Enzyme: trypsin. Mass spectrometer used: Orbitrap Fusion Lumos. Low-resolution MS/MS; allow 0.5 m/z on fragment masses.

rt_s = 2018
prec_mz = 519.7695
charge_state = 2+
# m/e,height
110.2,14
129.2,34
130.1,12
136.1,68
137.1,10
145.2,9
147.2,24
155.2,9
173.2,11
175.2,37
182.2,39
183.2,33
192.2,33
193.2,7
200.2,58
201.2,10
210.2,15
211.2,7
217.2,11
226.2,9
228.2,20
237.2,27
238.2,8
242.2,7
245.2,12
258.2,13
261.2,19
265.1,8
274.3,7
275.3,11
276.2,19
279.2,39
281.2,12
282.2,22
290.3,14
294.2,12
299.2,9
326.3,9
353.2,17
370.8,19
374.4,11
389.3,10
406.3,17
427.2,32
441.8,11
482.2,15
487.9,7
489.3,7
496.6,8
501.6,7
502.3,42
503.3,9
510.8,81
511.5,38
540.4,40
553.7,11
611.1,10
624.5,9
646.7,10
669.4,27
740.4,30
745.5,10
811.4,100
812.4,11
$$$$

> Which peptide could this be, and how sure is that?
  QVAAELHDR (99%)

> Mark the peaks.
immonium H = 110.2, y(1) = 175.2, a(2) = 200.2, b(2)-H2O = 210.2, b(2) = 228.2, b(3)-H2O = 281.2, b(3)-NH3 = 282.2, y(2) = 290.3, b(3) = 299.2, y(6) 2+ = 370.8, y(7) 2+ = 406.3, y(3) = 427.2, b(5)-NH3 = 482.2, precursor-H2O 2+ = 510.8, y(4) = 540.4, y(5) = 669.4, y(6) = 740.4, y(7) = 811.4, y(7) isotope = 812.4

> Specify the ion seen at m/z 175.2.
That's y(1) at m/z 175.2, in other words the last residue (R), charge 1+.

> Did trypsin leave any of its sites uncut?
No site was missed.